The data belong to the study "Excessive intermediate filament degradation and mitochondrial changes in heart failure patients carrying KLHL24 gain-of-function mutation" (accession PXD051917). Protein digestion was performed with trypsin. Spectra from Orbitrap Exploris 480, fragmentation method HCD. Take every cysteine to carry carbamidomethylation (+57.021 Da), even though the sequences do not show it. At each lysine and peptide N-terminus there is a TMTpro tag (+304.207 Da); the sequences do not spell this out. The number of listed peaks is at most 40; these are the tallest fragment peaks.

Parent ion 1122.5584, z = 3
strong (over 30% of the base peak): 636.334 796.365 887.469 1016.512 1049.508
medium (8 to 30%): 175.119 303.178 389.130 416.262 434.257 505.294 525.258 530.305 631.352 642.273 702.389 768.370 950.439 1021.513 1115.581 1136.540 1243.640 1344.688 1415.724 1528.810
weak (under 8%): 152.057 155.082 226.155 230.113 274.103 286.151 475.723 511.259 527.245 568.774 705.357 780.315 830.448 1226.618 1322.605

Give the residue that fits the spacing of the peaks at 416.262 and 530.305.
The peaks are 114.043 apart, matching asparagine (N) with residue mass 114.043.

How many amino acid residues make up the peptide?
The peptide is 29 residues long.

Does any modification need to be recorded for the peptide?
Nope.

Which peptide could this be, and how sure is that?
EAMCPGVSGEDSSLLLATQVEGQATNLQR
Certainty: confident

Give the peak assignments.
796.37 b4 | 1049.51 b7 | 887.47 y8 | 636.33 b3 | 1016.51 y9 | 950.44 b6 | 1415.72 y13 | 1344.69 y12 | 1115.58 y10 | 175.12 y1 | 1136.54 b8 | 505.29 b2 | 702.39 y6 | 1528.81 y14 | 1243.64 y11 | 768.37 a4 | 631.35 y5 | 434.26 b1 | 389.13 int MCP | 303.18 y2 | 530.31 y4 | 1021.51 a7 | 416.26 y3 | 155.08 int PG | 230.11 int TQ | 274.10 int SGE | 1226.62 y11-NH3 | 527.25 int PGVSGE | 1322.61 b10 | 830.45 y7 | 286.15 y2-NH3

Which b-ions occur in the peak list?
b1, b2, b3, b4, b6, b7, b8 and b10.